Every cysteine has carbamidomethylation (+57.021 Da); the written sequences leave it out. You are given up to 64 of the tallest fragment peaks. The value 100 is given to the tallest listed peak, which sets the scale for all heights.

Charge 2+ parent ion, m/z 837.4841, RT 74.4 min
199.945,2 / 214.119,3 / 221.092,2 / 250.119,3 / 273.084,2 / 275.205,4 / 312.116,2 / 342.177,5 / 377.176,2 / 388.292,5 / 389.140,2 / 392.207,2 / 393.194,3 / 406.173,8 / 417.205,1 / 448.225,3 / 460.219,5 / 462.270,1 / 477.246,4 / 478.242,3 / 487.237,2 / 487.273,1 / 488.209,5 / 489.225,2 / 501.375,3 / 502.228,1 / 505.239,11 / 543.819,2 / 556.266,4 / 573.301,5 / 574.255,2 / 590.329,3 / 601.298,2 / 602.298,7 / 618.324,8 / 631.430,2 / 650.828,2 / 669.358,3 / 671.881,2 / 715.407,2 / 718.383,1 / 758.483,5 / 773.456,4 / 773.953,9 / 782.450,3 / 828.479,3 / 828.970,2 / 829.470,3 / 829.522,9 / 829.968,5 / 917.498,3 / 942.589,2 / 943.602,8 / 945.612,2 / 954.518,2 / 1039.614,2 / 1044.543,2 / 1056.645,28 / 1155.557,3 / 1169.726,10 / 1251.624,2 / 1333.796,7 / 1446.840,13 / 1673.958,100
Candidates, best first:
1) GAVNYINLAQEIIKK 99%
Molecular formula: C76H128N20O22; Precursor mass error: +1.5 ppm; Measured neutral mass: 1672.954 Da; Order not shown by the fragments: G1-A2
Annotated peaks: 275.205 is y2; 342.177 is b4; 388.292 is y3; 477.246 is a5; 487.237 is b5-H2O; 488.209 is b5-NH3; 501.375 is y4; 505.239 is b5; 590.329 is a6; 601.298 is b6-NH3; 618.324 is b6; 715.407 is y12-NH3++; 758.483 is y6; 773.456 is y13++; 828.479 is parent-H2O++; 828.970 is parent-NH3++; 829.470 is parent-NH3++ 13C; 829.522 is y7; 829.968 is parent-NH3++ 13C2; 942.589 is y8; 1039.614 is y9-NH3; 1044.543 is b10; 1056.645 is y9; 1155.557 is b11-H2O; 1169.726 is y10; 1446.840 is y12; 1673.958 is parent

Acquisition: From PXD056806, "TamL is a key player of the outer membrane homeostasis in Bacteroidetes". The biological material was derived from Flavobacterium johnsoniae. Conditions of this sample: medium: CYE medium. Proteolysis was carried out with trypsin. The instrument in this experiment was timsTOF Pro.